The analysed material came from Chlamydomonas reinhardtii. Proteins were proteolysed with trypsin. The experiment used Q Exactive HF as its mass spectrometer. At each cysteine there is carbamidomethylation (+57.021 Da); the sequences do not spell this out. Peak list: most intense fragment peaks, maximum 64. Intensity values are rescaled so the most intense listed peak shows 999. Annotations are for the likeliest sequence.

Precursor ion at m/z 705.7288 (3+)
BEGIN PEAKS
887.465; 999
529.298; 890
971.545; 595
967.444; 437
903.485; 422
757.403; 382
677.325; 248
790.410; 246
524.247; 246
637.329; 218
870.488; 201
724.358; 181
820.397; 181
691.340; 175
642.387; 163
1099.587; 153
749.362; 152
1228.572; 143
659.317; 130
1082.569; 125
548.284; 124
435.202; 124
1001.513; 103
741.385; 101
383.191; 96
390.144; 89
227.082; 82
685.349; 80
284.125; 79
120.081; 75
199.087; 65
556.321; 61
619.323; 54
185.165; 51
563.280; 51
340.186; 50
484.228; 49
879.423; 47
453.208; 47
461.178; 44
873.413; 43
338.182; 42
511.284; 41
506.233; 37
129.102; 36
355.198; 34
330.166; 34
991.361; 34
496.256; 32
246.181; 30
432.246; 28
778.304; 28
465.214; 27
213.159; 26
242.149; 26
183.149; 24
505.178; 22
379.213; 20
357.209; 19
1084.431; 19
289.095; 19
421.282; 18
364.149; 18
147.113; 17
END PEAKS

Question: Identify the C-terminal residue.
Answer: It is lysine (K).

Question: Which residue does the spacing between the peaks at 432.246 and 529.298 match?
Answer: The interval measures 97.052 and matches proline (P), residue mass 97.053.

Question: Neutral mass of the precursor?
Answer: That works out to 2114.165 Da: (m/z − 1.00728) × 3.

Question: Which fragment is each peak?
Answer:
| m/z | ion |
|---|---|
| 147.113 | y1 |
| 246.181 | y2 |
| 432.246 | y4 |
| 529.298 | y5 |
| 642.387 | y6 |
| 757.403 | y7 |
| 379.213 | y7²⁺ |
| 870.488 | y8 |
| 971.545 | y9 |
| 1099.587 | y10 |
| 213.159 | b2 |
| 903.485 | b8 |
| 129.102 | y1-H2O |
| 357.209 | y3-H2O |
| 511.284 | y5-H2O |
| 1082.569 | y10-NH3 |
| 185.165 | a2 |
| 284.125 | internal-PGE |
| 330.166 | internal-TLD |
| 364.149 | internal-DFT |
| 383.191 | internal-DIPG |
| 120.081 | imm F |

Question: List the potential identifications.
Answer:
#1 IVKDFTAQIQTLDIPGEVK (99%)
Another precursor seems to contribute: SIHDALSQDFNPLELCQK, 3+, precursor 705.68. Ions: b3 338.182, y3 435.202, b4 453.208, b5 524.247, y4 548.284, b6 637.329, y5 677.325, b7 724.358, y6 790.410, y7 887.465, b9 967.444, y8 1001.513